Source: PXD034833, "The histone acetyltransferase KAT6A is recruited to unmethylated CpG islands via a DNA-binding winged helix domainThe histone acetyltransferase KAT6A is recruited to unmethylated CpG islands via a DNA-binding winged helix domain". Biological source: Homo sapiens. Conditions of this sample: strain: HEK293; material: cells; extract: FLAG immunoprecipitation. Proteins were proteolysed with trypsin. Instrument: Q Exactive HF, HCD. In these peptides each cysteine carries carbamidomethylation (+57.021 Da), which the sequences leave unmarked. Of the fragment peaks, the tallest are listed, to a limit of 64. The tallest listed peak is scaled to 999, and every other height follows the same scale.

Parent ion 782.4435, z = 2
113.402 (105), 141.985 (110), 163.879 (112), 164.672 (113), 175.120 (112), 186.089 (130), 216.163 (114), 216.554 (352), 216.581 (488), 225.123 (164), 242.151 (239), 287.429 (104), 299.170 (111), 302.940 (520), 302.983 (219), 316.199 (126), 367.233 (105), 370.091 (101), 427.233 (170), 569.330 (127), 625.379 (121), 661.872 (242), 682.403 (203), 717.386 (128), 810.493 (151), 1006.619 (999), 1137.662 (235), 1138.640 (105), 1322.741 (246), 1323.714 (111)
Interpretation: LQGQMPVKGHISIR 0.99
Formula: C68H118N22O18S
Calculated mass: 1562.8715 Da
Precursor error: +0.6 ppm
Matched intensity: 55%
Bond coverage: 8 of 13
Protein match: Histone acetyltransferase KAT6A (KAT6A, Q92794)
Precursor neutral mass: 1562.872 Da
Peak annotations: {"175.120": "y1", "186.089": "internal QG", "225.123": "b2-NH3", "242.151": "b2", "299.170": "b3", "427.233": "b4", "569.330": "y10^2", "625.379": "y5", "661.872": "y12^2", "682.403": "y6", "717.386": "y13-NH3^2", "810.493": "y7", "1006.619": "y9", "1137.662": "y10", "1322.741": "y12"}